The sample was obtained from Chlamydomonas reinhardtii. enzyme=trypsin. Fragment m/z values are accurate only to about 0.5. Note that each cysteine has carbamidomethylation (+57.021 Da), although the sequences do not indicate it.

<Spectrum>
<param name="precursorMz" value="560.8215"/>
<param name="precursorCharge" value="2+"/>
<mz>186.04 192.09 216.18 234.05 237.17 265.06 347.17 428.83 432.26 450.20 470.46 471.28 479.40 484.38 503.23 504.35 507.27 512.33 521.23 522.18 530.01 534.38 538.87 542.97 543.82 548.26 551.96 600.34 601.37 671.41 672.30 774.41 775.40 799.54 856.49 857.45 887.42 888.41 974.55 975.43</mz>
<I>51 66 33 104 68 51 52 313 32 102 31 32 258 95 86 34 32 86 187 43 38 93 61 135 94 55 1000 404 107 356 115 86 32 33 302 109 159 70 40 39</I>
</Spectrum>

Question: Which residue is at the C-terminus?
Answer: Residue: lysine (K).

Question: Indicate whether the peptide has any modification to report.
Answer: No, there is none to report.

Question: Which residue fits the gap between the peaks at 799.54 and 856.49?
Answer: Peak-to-peak difference 56.95; matches glycine (G), residue mass 57.02.

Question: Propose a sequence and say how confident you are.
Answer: YTGKAPGVISK - 0.99

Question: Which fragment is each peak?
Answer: {"y2-H2O": 216.18, "y2": 234.05, "a2": 237.17, "b2": 265.06, "y3": 347.17, "y9++": 428.83, "b4-H2O": 432.26, "b4": 450.20, "y10++": 479.40, "y5 or b5-H2O": 503.23, "b5": 521.23, "b5 iso1": 522.18, "prec-H2O++": 551.96, "y6": 600.34, "y6 iso1": 601.37, "y7": 671.41, "y7 iso1": 672.30, "b8": 774.41, "b8 iso1": 775.40, "y8": 799.54, "y9": 856.49, "y9 iso1": 857.45, "b9": 887.42, "b9 iso1": 888.41, "b10": 974.55}